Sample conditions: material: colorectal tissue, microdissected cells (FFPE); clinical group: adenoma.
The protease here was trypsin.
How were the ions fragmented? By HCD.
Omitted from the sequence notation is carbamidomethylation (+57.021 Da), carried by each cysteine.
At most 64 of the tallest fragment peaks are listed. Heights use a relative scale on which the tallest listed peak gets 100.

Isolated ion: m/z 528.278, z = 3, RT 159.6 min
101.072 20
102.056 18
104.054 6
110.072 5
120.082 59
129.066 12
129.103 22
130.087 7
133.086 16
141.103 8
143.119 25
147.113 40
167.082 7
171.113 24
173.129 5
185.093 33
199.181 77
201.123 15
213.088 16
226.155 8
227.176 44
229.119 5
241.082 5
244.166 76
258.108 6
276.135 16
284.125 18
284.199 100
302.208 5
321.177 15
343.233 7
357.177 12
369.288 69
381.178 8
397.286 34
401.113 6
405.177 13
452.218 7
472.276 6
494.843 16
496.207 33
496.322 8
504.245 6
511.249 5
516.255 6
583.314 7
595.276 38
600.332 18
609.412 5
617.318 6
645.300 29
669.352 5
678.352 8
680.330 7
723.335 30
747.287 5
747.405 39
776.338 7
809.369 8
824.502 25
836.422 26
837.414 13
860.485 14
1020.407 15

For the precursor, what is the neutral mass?
Computed: 1581.812 Da. Method: (m/z − 1.00728) × 3.

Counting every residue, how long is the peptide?
14 residues long.

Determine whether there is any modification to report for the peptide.
No, none.

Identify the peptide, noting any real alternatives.
DPPADVQLFQEVPK (secure, 99%)

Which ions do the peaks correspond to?
147.113 y1, 244.166 y2, 343.233 y3, 472.276 y4, 600.332 y5, 747.405 y6, 860.485 y7, 213.088 b2, 381.178 b4, 496.207 b5, 595.276 b6, 723.335 b7, 836.422 b8, 129.103 y1-H2O, 130.087 y1-NH3, 226.155 y2-H2O, 583.314 y5-NH3, 185.093 a2, 284.125 internal PAD, 357.177 internal QEV, 405.177 internal FQE, 504.245 internal FQEV, 511.249 internal PADVQ, 101.072 immonium Q, 102.056 immonium E, 120.082 immonium F

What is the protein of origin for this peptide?
Xanthine dehydrogenase/oxidase (XDH, P47989), residues 553 to 566.